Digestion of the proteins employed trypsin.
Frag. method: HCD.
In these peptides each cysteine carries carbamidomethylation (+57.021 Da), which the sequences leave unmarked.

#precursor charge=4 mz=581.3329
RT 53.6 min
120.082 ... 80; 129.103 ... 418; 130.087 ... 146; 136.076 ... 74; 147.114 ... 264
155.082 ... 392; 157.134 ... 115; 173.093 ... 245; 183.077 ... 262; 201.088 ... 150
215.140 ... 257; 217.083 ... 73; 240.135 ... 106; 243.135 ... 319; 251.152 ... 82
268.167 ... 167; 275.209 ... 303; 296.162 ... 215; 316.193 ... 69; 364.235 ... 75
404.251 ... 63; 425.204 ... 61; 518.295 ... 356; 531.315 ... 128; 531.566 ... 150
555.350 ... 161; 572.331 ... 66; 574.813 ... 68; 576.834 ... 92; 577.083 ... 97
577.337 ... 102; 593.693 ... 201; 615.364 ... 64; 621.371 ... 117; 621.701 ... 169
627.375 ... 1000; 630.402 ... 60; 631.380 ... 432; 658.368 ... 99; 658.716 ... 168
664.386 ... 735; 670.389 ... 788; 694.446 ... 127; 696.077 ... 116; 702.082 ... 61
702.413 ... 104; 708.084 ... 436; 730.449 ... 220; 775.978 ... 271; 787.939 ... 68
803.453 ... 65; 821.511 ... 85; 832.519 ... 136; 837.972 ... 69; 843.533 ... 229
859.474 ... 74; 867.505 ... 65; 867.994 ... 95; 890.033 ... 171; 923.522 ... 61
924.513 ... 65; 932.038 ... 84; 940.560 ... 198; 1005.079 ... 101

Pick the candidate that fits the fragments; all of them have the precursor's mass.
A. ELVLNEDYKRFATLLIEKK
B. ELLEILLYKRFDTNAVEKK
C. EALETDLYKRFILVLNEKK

C, EALETDLYKRFILVLNEKK. Matches among the b and y ions: 4 for A, 4 for B and 21 for C.

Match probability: 99%
Assigned peaks: y1+ at 147.114, y2+ at 275.209, y3+ at 404.251, y4+ at 518.295, y5+ at 631.380, y5++ at 316.193, y6+ at 730.449, y7+ at 843.533, y10++ at 630.402, y11++ at 694.446, y12++ at 775.978, y13++ at 832.519, y13+++ at 555.350, y14++ at 890.033, y14+++ at 593.693, y15++ at 940.560, y15+++ at 627.375, y16++ at 1005.079, y16+++ at 670.389, y17+++ at 708.084, y17++++ at 531.315, b2+ at 201.088, y1-H2O+ at 129.103, y1-NH3+ at 130.087, y15-NH3++ at 932.038, b2-H2O+ at 183.077, b3-H2O+ at 296.162, b4-H2O+ at 425.204, b13-H2O++ at 787.939, a2+ at 173.093, p-H2O++++ at 576.834, p-NH3++++ at 577.083, internal LE-CO at 215.140, internal TD at 217.083, internal LE at 243.135, imm F at 120.082, imm Y at 136.076, y17++++ M+1 at 531.566, p-NH3++++ M+1 at 577.337